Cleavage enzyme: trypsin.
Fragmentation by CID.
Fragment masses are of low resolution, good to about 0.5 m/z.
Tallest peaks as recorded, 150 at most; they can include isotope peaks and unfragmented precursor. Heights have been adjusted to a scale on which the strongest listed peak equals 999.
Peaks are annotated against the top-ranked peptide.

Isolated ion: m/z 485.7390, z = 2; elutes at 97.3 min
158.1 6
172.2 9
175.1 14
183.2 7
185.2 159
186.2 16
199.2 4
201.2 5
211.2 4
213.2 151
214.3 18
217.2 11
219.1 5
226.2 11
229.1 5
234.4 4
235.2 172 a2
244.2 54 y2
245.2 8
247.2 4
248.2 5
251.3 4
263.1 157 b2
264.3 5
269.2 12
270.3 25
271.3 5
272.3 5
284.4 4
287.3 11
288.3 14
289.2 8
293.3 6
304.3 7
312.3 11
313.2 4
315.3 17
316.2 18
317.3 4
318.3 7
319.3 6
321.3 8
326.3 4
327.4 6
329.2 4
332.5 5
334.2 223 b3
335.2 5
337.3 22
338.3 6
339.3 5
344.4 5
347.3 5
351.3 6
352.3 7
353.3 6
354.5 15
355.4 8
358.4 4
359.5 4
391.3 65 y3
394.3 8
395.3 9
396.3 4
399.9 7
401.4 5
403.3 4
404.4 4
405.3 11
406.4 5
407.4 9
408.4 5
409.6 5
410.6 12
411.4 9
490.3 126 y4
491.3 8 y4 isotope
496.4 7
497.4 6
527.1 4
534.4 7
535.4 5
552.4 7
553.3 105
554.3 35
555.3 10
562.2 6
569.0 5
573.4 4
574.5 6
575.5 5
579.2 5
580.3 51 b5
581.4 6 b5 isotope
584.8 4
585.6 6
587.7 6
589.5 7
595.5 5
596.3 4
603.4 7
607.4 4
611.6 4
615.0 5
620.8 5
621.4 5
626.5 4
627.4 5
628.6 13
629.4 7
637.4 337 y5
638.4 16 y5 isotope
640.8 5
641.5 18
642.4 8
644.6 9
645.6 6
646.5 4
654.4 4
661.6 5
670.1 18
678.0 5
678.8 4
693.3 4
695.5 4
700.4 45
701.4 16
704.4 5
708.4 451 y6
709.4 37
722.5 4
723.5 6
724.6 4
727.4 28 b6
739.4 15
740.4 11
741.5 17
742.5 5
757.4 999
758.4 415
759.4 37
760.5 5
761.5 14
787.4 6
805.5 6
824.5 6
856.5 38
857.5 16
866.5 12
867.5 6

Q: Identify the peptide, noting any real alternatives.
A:
1) DFAFVM[+15.9949]PK (prob. 0.99)

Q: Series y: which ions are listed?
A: y2, y3, y4, y5 and y6.

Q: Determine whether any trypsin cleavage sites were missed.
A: Zero.